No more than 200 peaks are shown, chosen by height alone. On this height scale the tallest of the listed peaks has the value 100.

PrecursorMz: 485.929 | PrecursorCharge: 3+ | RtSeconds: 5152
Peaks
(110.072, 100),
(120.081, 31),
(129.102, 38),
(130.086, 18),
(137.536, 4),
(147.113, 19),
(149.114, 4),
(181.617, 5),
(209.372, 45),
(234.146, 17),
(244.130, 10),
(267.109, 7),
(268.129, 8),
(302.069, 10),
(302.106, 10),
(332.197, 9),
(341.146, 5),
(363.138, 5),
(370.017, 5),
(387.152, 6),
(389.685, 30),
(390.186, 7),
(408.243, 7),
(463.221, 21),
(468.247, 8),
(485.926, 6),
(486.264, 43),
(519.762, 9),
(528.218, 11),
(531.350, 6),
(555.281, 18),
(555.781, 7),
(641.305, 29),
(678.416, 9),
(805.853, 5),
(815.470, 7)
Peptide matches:
1) HENFLHFLALSK (confidence 99%)
Chemical formula: C69H102N18O17; Calculated monoisotopic mass: 1454.7670 Da; Matched intensity: 70%; Bonds covered: 9 of 11
Labelled peaks: Imm-H (110.072), y1-H2O (129.102), Imm-F (120.081), b6²⁺ (389.685), b5 (641.305), b7²⁺ (463.221), y1 (147.113), y1-NH3 (130.086), b9²⁺ (555.281), y2 (234.146), b4 (528.218), b8²⁺ (519.762), FLA internal (332.197), y6 (678.416), b6²⁺ isotope (390.186), b9²⁺ isotope (555.781), y7 (815.470), y7²⁺ (408.243), b2 (267.109), y5 (531.350), b3-H2O (363.138)

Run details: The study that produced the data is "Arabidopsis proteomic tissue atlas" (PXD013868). Derived from Arabidopsis thaliana. The sample: strain: Columbia-0; genotype: wild type. Proteolysis was carried out with trypsin. MS/MS on Q Exactive HF, fragmentation by HCD.